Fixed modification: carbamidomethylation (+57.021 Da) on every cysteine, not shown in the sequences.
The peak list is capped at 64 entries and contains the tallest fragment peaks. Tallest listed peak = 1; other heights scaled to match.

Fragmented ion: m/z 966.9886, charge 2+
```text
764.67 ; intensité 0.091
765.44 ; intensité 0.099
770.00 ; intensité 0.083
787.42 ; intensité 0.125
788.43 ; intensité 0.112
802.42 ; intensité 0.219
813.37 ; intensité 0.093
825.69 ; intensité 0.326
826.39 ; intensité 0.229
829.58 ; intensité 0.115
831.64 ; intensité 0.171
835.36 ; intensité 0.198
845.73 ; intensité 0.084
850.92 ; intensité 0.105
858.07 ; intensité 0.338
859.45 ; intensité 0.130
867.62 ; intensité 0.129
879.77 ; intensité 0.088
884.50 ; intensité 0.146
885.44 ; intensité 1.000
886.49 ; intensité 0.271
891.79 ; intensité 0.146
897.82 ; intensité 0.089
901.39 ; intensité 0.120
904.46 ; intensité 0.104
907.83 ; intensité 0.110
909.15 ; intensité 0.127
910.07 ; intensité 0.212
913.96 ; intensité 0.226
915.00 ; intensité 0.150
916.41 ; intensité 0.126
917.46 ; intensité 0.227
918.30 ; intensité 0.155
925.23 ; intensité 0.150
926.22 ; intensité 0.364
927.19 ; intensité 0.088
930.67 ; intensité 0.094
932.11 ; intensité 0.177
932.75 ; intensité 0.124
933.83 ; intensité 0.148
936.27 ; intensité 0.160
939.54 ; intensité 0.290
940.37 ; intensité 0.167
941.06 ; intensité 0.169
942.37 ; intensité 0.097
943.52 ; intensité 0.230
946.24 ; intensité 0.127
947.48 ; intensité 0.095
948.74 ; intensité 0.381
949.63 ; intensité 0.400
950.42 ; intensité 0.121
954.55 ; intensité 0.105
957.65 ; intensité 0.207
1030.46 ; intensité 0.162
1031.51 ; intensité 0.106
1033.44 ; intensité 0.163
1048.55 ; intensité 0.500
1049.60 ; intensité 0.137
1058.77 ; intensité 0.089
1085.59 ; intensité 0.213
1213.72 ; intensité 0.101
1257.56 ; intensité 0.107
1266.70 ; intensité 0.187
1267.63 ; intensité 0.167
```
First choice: AFPVSAFQLSPPATEGDAK (confidence 90%)
Modified residues: none
Monoisotopic mass: 1931.9629 Da
Mass error: -0.1 ppm
Bond coverage: 4 of 18
Precursor neutral mass: 1931.963 Da
Peak assignments:
885.44 → y9
1048.55 → b10
858.07 → y17^2
886.49 → y9 iso1
943.52 → b9-H2O
1085.59 → y11
1049.60 → b10 iso1
1213.72 → y12

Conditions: The digest was prepared with trypsin. Fragmentation method: CID. Fragments were measured at unit resolution, so match them within 0.5 m/z.